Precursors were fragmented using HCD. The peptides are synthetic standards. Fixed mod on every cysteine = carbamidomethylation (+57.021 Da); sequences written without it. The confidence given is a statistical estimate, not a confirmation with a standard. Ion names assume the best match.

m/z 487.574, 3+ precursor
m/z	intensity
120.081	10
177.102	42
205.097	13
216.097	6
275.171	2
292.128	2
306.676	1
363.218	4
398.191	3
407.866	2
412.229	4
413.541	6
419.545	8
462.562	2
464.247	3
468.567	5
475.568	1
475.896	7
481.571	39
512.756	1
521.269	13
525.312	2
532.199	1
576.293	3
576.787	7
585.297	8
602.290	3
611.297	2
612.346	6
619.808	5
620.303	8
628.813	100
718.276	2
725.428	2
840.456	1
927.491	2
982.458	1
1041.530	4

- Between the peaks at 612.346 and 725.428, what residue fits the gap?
  The match is leucine or isoleucine (L/I): gap 113.082, residue mass 113.084.

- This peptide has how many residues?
  A total of 13 residues.

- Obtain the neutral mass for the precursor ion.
  1459.700 Da, which is the difference m/z − 1.00728 multiplied by 3.

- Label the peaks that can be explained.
  y2 +QK (275.171), y3 +H (412.229), y4 +I (525.312), y5 +S (612.346), y5++ (306.676), y6 +L (725.428), y6++ (363.218), y7 +D (840.456), y8 +S (927.491), y8++ (464.247), y9 +N (1041.530), y9++ (521.269), y10++ +Q (585.297), y11++ +S (628.813), y11+++ (419.545), y12+++ +F (468.567), b2 +GF (205.097), b3 +S (292.128), y9-NH3++ (512.756), y10-H2O++ (576.293), y10-NH3++ (576.787), y11-H2O++ (619.808), y11-NH3++ (620.303), b7-H2O (718.276), a2 (177.102), p-H2O+++ (481.571), internal-SQ (216.097), immonium F (120.081)

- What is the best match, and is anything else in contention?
  GFSQNSDLSIHQK (very high)